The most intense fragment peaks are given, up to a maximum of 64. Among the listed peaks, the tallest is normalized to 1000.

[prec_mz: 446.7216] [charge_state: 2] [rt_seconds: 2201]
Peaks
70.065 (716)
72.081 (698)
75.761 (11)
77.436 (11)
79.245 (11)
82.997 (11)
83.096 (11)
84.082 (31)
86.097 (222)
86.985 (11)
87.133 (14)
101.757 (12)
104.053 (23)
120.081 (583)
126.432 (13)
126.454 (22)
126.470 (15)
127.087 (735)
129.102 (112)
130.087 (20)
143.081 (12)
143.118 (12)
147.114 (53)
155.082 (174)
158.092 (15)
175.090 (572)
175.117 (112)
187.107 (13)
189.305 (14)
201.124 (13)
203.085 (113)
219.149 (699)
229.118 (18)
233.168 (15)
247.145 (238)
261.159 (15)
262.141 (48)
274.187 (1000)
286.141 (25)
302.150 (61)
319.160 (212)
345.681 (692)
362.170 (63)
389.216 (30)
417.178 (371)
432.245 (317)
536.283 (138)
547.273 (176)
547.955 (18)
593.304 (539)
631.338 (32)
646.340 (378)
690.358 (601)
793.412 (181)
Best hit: AMPGFDVR [confident, 99%]
Modifications: none
Molecular formula: C39H61N11O11S
Precursor error: +1.5 ppm
Share of listed intensity explained: 71%
Protein match: Uncharacterized protein (SMACR_06580, A0A8S8ZPQ5)
Residues: 458-465
Protein's organism: Sordaria macrospora
Neutral mass: 891.429 Da
Peak annotations:
70.065  immonium P
72.081  immonium V
104.053  immonium M
120.081  immonium F
127.087  internal-PG-CO
155.082  internal-PG
158.092  y(1)-NH3
175.090  a(2)
175.117  y(1)
203.085  b(2)
274.187  y(2)
302.150  internal-PGF
345.681  y(6) 2+
362.170  internal-FDV
389.216  y(3)
417.178  internal-PGFD
536.283  y(4)
593.304  y(5)
690.358  y(6)

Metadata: Organism(s): Sordaria macrospora. Recorded for this sample: strain: R19027 (wild type); genotype: wild type; genome: PRJNA391581; material: mycelium; time: 7 days; medium: BMM liquid medium; method: trypsin digestion, pH 8. The peptides result from digestion with trypsin.